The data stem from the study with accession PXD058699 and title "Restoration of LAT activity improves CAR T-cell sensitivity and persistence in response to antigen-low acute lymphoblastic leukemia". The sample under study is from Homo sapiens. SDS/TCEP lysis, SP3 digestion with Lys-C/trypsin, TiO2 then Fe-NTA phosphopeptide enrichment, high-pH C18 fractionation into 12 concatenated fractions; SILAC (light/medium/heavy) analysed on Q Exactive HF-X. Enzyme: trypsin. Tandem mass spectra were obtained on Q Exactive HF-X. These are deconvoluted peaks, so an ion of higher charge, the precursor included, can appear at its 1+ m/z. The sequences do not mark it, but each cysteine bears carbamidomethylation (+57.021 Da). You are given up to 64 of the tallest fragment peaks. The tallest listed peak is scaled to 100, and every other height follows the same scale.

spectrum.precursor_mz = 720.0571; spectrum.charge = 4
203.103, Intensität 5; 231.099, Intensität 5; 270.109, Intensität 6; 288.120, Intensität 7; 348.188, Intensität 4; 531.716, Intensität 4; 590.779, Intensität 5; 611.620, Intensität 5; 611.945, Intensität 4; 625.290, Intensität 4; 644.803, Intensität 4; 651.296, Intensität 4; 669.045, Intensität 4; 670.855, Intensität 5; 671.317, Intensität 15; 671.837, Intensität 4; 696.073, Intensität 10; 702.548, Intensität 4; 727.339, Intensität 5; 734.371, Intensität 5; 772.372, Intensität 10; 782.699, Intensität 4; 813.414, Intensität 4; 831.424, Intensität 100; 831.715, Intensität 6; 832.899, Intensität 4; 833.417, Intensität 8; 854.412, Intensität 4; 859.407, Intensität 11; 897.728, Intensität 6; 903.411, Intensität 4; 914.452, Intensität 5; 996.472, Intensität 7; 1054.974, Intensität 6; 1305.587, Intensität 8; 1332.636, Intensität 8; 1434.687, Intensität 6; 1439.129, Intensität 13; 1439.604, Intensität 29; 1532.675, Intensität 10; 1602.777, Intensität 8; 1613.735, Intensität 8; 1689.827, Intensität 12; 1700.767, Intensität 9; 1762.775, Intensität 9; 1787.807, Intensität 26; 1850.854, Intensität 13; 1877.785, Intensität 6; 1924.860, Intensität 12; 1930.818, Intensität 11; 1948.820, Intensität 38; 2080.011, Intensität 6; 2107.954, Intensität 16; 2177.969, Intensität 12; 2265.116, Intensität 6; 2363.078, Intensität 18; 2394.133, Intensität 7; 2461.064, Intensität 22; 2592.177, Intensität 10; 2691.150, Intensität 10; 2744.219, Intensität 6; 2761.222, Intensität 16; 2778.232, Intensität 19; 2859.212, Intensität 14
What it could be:
- ADTEGKS[+79.9663]PSHSSSNRPFT[+79.9663]PPTSTGGSK (55%)
- ADTEGKS[+79.9663]PSHSSS[+79.9663]NRPFTPPTSTGGSK (20%)
- ADTEGKS[+79.9663]PSHSS[+79.9663]SNRPFTPPTSTGGSK (10%)
- ADTEGKS[+79.9663]PSHS[+79.9663]SSNRPFTPPTSTGGSK (5%)
Localization is not certain.
Source protein: Mediator of RNA polymerase II transcription subunit 1 (MED1, Q15648); Location: 1015-1041; Measured neutral mass: 2876.199 Da
Annotation, taking the likeliest candidate: 203.10 = internal-TE-CO, 231.10 = internal-TE, 270.11 = b3-H2O, 288.12 = b3, 348.19 = y4, 734.37 = y8, 813.41 = y9-H2O, 831.42 = y9, 897.73 = y25^3+, 914.45 = y10-H3PO4, 1054.97 = y20^2+, 1613.74 = y15, 1689.83 = y17-H3PO4, 1700.77 = y16, 1787.81 = y17, 1924.86 = y18, 1948.82 = b18-H3PO4, 2177.97 = y21-H3PO4, 2363.08 = y23-H3PO4, 2461.06 = y23, 2691.15 = y25